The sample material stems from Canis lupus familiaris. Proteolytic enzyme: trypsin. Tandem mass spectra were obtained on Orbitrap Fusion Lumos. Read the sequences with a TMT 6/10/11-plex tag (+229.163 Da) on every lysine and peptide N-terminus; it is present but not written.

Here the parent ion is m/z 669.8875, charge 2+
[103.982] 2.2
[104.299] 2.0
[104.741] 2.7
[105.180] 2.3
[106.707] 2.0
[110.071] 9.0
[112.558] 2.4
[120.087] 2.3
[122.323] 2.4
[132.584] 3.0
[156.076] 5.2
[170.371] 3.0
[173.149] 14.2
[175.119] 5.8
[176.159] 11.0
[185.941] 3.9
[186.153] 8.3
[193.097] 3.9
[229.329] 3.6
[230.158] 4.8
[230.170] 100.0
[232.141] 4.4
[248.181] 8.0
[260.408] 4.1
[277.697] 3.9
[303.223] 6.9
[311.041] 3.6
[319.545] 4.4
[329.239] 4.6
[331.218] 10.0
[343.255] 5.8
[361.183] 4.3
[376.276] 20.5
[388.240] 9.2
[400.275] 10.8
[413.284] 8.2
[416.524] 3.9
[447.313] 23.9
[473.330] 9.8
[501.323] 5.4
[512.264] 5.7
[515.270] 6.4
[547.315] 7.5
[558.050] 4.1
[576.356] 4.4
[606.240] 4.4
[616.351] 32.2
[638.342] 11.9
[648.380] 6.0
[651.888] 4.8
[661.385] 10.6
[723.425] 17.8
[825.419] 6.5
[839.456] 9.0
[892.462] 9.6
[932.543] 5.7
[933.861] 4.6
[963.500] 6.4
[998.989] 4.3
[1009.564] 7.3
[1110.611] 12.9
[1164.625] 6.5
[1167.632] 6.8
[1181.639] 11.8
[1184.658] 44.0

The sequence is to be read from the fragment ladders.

Converting the precursor at m/z 669.8875 (2+) to neutral mass gives 1337.760 Da.

With water plus a proton (19.018) as the starting point, the y ladder from the C-terminus reads:
y1 376.276: +357.258 = K(+229.16)
y2 447.313: +71.037 = A
y3 576.356: +129.043 = E
y4 723.425: +147.069 = F
Step from the last y ion to MH+: 615.34 = an open gap

b ladder, starting at 1.007 for a proton, read from the N-terminus:
b1 331.218: +330.211 = T with the terminal +229.16
b2 388.240: +57.022 = G
b3 501.323: +113.083 = L/I
b4 616.351: +115.028 = D
b6 892.462: +276.111 = tentatively E + F, order unknown
b7 963.500: +71.038 = A
MH+ less water exceeds the last b ion by 357.26, corresponding to K(+229.16)

The matched sequence, TGLDFEAK, has a theoretical mass of 1337.760 Da. These steps cannot tell L from I.

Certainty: 99%
Explained peaks: 230.170 -> cleaved tag, 303.223 -> a1, 331.218 -> b1, 376.276 -> y1, 388.240 -> b2, 447.313 -> y2, 473.330 -> a3, 501.323 -> b3, 576.356 -> y3, 616.351 -> b4, 723.425 -> y4, 892.462 -> b6, 963.500 -> b7